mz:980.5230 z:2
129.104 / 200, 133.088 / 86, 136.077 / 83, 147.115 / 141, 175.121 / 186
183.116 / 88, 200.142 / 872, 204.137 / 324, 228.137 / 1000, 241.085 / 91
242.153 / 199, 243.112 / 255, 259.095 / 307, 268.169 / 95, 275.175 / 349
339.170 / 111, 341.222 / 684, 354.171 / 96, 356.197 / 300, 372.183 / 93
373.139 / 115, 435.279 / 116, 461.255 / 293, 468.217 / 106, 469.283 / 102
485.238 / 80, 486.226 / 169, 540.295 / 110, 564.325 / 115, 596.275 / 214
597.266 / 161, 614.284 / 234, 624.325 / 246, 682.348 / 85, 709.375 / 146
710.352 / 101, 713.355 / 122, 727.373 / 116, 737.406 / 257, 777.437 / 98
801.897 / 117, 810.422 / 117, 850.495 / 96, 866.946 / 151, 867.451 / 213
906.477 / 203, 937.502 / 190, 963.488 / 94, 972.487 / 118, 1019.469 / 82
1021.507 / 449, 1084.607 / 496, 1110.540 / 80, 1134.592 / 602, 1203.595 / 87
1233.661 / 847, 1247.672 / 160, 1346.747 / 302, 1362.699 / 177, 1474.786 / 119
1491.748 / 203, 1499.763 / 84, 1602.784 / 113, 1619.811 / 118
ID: NLLQEDYPHILYWAGK
Probability: 0.90
Modifications: none; Chemical formula: C93H134N22O25; Precursor error: +21.6 ppm; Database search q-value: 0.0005
Peak assignments:
* 147.115 = y1
* 204.137 = y2
* 275.175 = y3
* 461.255 = y4
* 624.325 = y5
* 737.406 = y6
* 850.495 = y7
* 1084.607 = y9
* 1247.672 = y10
* 1362.699 = y11
* 1491.748 = y12
* 1619.811 = y13
* 866.946 = y14(2+)
* 228.137 = b2
* 341.222 = b3
* 469.283 = b4
* 713.355 = b6
* 1110.540 = b9
* 1499.763 = b12
* 129.104 = y1-18
* 1602.784 = y13-17
* 801.897 = y13-17(2+)
* 200.142 = a2
* 242.153 = int. LQ
* 373.139 = int. QED
* 486.226 = int. LQED
* 136.077 = imm. Y
* 867.451 = y14(2+) 13C

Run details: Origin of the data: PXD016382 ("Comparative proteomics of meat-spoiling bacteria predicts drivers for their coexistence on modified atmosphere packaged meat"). The sample: material: bacterial cells; medium: meat simulation medium; time: exponential growth phase. Proteolysis was carried out with trypsin. Fragmentation: HCD; instrument: Q Exactive HF-X.